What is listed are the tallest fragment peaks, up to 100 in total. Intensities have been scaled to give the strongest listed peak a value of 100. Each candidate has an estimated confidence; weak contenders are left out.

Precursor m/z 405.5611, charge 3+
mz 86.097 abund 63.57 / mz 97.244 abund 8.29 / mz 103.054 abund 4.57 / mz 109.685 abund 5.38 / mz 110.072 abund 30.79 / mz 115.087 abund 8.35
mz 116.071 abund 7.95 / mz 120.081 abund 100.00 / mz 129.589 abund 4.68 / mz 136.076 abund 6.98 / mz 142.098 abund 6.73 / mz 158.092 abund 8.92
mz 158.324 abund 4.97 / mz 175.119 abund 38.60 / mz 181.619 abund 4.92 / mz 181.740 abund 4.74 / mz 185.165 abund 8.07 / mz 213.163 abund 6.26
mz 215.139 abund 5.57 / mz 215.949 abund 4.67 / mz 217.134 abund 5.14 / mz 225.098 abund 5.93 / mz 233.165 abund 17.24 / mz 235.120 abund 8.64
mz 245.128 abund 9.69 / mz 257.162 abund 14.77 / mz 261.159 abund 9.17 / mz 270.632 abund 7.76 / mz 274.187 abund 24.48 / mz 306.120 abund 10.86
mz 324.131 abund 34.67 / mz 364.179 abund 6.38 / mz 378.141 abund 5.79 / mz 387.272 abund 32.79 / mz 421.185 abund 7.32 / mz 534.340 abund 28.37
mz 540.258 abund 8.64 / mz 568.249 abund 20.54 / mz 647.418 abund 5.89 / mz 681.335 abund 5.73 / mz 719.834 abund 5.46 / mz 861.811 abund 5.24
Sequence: ADHPFIFLVR (99%)
Chemical formula: C59H87N15O13; Calculated monoisotopic mass: 1213.6608 Da; Precursor mass error: +0.6 ppm; Share of listed intensity explained: 79%; Measured neutral mass: 1213.661 Da; Stretches of unproven order: A1-H3
Fragment matches: 120.081 imm(F), 86.097 imm(L/I), 175.119 y1, 324.131 b3, 387.272 y3, 110.072 imm(H), 534.340 y4, 274.187 y2, 568.249 b5, 233.165 int. FI-CO, 257.162 y2-NH3, 306.120 b3-H2O, 245.128 int. PF, 261.159 int. FI, 158.092 y1-NH3, 235.120 int. HP, 540.258 a5, 421.185 b4, 647.418 y5, 681.335 b6, 217.134 int. PF-CO

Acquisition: The sample was taken from Rattus rattus. Recorded for this sample: material: limb bone; extract: acid-insoluble guanidine hydrochloride extract. Cleavage enzyme: trypsin. Instrument = Q Exactive HF.